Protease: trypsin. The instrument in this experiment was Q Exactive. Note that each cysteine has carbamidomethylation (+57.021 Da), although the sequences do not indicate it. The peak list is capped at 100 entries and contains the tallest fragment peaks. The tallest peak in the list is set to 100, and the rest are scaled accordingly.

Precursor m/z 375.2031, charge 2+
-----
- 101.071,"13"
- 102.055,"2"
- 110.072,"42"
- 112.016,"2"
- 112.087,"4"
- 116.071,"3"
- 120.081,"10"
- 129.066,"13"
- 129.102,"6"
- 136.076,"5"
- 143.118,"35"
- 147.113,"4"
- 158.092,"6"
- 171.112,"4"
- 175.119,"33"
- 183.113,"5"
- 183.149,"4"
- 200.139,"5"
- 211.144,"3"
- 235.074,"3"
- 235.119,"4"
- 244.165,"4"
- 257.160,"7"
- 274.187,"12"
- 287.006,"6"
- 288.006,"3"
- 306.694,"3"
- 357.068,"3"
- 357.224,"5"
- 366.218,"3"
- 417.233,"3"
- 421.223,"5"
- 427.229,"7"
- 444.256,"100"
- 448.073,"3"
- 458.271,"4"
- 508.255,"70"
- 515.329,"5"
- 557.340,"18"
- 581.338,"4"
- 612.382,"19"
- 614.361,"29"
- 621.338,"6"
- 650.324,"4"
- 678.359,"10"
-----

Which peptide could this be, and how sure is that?
  AGISM(+15.99)VR [very high]

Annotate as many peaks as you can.
a2 101.071, Imm-R-NH3 112.087, b2 129.066, y1-NH3 158.092, y1 175.119, y2-NH3 257.160, y2 274.187, y3-CH4SO 357.224, y3 421.223, y4-CH4SO 444.256, y4 508.255, y5-CH4SO 557.340, y6-CH4SO 614.361, y5 621.338, y6 678.359

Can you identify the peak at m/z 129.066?
Identity of m/z 129.066: b2 - the first 2 residues (AG), charge 1+.

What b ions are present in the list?
b2.

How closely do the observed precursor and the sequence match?
The theoretical value, m/z 375.2024, yields a relative error of +2.0 ppm.

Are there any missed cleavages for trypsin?
There are none.